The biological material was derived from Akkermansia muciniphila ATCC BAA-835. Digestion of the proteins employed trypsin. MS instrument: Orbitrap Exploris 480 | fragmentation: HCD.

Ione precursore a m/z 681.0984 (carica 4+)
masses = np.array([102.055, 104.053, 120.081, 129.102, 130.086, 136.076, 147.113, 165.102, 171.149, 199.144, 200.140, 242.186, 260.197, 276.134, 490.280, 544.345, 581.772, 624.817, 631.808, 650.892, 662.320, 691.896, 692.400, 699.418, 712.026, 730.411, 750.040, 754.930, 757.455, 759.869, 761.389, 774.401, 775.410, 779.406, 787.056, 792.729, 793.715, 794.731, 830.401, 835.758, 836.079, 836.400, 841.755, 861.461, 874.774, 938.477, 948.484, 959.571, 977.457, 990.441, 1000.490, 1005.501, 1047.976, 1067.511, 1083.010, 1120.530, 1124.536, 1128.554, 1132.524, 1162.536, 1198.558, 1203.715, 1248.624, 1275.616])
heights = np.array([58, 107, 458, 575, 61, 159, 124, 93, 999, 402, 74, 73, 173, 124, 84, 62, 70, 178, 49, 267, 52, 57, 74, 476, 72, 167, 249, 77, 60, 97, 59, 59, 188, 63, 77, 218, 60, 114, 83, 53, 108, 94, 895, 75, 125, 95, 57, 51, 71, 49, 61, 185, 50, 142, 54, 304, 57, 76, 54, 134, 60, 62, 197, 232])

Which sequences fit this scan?
VVFQDLCRVDNAIKDGSMGENAVLK
Certainty: 99%

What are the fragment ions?
  102.055 immonium E
  104.053 immonium M
  120.081 immonium F
  129.102 y1-H2O
  130.086 y1-NH3
  147.113 y1
  171.149 a2
  199.144 b2
  242.186 y2-H2O
  260.197 y2
  276.134 internal-FQ
  544.345 y5
  624.817 y12++
  730.411 y7
  750.040 y21+++
  792.729 y22+++
  841.755 y23+++
  874.774 y24+++
  948.484 y9
  1005.501 y10
  1120.530 y11
  1248.624 y12
Further peaks fit a co-eluting peptide: YRVDGALYEMQPPPVHLSVPVISR [z=4] - y7 757.455, b7 775.410, b8 938.477, b9 1067.511, b10 1198.558, y11 1203.715